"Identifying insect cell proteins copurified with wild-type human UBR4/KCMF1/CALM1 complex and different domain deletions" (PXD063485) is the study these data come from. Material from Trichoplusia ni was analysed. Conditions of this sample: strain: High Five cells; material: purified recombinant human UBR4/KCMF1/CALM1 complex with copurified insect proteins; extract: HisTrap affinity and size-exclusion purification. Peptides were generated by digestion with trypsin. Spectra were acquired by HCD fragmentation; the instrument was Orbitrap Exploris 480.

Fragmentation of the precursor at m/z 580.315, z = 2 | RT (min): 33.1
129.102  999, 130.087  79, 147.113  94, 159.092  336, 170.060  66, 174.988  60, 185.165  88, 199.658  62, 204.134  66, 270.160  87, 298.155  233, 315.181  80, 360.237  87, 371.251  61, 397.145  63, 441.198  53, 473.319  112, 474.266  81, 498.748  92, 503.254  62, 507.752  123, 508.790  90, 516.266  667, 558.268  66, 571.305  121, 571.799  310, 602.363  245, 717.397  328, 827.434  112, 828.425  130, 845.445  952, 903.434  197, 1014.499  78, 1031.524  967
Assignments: 147.113 y1 | 360.237 y3 | 473.319 y4 | 602.363 y5 | 717.397 y6 | 845.445 y7 | 1031.524 y8 | 516.266 y8(2+) | 315.181 b2 | 558.268 b4 | 129.102 y1-18 | 130.087 y1-17 | 827.434 y7-18 | 828.425 y7-17 | 1014.499 y8-17 | 507.752 y8-17(2+) | 298.155 b2-17 | 498.748 b8-17(2+) | 571.305 prec-18(2+) | 571.799 prec-17(2+) | 159.092 imm W
Proposed sequence: KWQDELGRK
Assignment confidence: confident
Modifications: none
Elemental formula: C51H82N16O15
Theoretical neutral mass: 1158.6146 Da
Matched intensity: 86%
Bonds covered: 7 of 8
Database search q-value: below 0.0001
Source protein: 60S ribosomal protein L3 (LOC113506956, A0A7E5WYP5)
Protein positions: 136-144